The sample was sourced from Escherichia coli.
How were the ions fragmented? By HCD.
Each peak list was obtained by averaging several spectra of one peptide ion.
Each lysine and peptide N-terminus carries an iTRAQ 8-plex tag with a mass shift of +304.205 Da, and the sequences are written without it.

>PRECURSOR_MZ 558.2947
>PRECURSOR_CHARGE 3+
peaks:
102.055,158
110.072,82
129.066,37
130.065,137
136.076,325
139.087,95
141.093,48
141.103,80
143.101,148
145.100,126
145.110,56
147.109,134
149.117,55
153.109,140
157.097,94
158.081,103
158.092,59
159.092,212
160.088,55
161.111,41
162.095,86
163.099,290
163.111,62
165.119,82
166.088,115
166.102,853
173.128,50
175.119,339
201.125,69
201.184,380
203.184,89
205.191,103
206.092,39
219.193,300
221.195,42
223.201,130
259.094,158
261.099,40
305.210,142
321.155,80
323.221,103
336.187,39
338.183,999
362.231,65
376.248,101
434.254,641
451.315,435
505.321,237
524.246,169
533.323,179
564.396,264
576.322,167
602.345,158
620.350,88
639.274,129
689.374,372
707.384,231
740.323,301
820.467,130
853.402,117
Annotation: 338.183 y2+, 434.254 b1+, 689.374 b4-H2O+, 175.119 y1+, 136.076 Y immonium, 740.323 y6+, 505.321 a2+, 707.384 b4+, 533.323 b2+, 524.246 y4+, 602.345 b3-H2O+, 102.055 E immonium, 305.210 intact tag, 820.467 b5+, 639.274 y5+, 853.402 y7+, 620.350 b3+, 321.155 y2-NH3+, 201.125 SL internal, 158.092 y1-NH3+, 173.128 SL-CO internal
Candidate sequences: {"EVSSLLTDADYR": "near certain, 99%"}
Mods: only the fixed ones
Theoretical neutral mass: 1671.8622 Da
Explained intensity: 47%
From protein: 3-deoxy-D-manno-octulosonic acid transferase (waaA, P0AC75)
Location: 380-391